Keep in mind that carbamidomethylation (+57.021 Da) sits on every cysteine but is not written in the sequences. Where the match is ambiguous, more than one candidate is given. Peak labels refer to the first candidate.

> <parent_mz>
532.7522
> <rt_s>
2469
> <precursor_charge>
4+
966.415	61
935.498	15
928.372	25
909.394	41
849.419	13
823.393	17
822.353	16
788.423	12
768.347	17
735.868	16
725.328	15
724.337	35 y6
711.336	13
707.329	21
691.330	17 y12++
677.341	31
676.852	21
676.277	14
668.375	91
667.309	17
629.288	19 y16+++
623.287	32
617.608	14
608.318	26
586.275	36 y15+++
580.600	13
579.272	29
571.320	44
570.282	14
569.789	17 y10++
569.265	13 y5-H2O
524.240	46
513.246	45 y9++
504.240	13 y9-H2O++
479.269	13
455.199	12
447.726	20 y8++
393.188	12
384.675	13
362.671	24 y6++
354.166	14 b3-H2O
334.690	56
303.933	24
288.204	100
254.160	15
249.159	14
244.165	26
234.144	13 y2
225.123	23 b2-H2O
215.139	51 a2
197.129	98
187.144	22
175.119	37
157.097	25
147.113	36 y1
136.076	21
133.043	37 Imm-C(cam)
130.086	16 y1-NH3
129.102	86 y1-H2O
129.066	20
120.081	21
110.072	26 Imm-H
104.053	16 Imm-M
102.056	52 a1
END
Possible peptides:
1. EIESCKNELMAVHSEHSK (99%)
Modifications: only the fixed ones
Elemental formula: C87H142N26O32S2
Theoretical neutral mass: 2126.9725 Da
Mass error: +3.4 ppm
Source protein: GRIP and coiled-coil domain-containing protein 2 (Gcc2, Q8CHG3)
Protein's organism: Mus musculus
Order not fixed by the main ion series: E1-I2, S4-K6, N7-E8, A11-V12, H13-H16

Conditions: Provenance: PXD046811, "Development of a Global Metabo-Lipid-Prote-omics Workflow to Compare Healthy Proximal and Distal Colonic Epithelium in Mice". The sample was taken from Mus musculus. Enzyme used for proteolysis: trypsin. Tandem mass spectra were obtained on Q Exactive HF-X by means of HCD fragmentation.